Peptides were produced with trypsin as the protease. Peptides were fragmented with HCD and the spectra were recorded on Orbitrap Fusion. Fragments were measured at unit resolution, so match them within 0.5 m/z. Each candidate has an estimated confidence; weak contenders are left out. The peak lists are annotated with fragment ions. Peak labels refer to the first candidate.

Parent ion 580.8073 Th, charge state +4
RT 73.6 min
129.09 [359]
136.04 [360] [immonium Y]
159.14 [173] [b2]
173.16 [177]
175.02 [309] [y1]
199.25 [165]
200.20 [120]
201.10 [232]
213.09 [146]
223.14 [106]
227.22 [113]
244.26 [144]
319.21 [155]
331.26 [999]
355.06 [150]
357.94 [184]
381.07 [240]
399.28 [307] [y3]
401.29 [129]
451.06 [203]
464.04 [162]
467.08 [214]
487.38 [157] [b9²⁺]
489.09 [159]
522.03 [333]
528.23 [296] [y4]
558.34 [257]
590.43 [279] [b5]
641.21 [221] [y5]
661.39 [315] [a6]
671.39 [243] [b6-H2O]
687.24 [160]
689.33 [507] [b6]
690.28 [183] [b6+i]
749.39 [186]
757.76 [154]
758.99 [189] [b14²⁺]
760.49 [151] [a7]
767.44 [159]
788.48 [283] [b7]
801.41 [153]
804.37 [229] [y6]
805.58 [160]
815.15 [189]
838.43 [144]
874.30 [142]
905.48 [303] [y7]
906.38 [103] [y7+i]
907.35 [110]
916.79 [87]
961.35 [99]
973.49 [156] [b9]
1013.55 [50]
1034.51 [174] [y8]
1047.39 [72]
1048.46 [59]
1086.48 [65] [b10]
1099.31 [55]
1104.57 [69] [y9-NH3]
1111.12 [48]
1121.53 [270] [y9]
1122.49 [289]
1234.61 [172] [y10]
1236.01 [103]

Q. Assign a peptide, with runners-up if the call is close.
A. TGFRQVVQGLLSETYLESHR [0.99]